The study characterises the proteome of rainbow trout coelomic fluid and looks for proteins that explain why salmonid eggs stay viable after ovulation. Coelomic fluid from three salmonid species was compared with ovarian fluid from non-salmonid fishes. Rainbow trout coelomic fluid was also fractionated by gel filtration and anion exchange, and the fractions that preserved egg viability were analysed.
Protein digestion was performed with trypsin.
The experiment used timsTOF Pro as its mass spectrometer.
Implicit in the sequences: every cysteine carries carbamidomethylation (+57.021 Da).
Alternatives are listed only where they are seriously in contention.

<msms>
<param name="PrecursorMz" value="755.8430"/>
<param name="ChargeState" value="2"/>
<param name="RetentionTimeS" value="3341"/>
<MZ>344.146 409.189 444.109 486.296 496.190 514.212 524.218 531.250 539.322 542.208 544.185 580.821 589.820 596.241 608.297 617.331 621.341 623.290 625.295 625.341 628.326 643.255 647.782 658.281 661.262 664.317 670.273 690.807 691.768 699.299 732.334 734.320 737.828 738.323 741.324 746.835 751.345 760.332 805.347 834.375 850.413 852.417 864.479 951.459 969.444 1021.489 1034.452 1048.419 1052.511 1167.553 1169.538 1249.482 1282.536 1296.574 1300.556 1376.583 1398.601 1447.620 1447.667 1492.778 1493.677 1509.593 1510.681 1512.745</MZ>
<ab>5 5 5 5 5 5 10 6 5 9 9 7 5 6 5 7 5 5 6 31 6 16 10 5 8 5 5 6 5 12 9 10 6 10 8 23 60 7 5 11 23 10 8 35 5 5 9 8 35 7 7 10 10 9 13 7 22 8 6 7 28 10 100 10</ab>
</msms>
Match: VDEDTTVQVDMMK (99%)
Elemental formula: C61H103N15O25S2; Error: +1.6 ppm; Intensity explained: 36%; Bond coverage: 9 of 12
Marked peaks: 751.345 (y6); 1052.511 (y9); 951.459 (y8); 746.835 (parent-H2O 2+); 850.413 (y7); 643.255 (b6-H2O); 734.320 (y6-NH3); 524.218 (y4); 1296.574 (y11); 542.208 (b5-H2O); 732.334 (a7); 661.262 (b6); 760.332 (b7); 623.290 (y5); 409.189 (y3); 344.146 (b3); 969.444 (b9-H2O)